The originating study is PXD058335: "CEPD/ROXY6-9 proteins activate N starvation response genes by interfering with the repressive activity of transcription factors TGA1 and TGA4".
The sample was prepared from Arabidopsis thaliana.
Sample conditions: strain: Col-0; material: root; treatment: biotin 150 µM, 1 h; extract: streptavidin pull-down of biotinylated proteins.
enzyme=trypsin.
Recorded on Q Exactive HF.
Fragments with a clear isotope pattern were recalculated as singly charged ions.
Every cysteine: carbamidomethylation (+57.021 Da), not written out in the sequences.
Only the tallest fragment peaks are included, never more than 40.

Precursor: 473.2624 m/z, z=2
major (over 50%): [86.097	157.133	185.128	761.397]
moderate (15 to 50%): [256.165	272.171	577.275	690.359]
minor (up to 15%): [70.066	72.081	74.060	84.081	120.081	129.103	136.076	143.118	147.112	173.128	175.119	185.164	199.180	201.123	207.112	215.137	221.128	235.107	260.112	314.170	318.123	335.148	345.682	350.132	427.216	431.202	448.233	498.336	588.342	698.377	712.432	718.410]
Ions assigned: {"175.119": "y1 +R", "335.148": "y2 +C", "448.233": "y3 +L", "577.275": "y4 +E", "690.359": "y5 +L", "345.682": "y5^2+", "761.397": "y6 +A", "185.128": "b2 +AI", "256.165": "b3 +A", "318.123": "y2-NH3", "431.202": "y3-NH3", "157.133": "a2", "314.170": "int. ALE", "86.097": "imm L/I"}
Call: AIALELCR [0.99]
Mods: only the fixed ones; Elemental formula: C40H72N12O12S; Bonds covered: 6 of 7; Precursor neutral mass: 944.510 Da; Order not shown by the fragments: A1-I2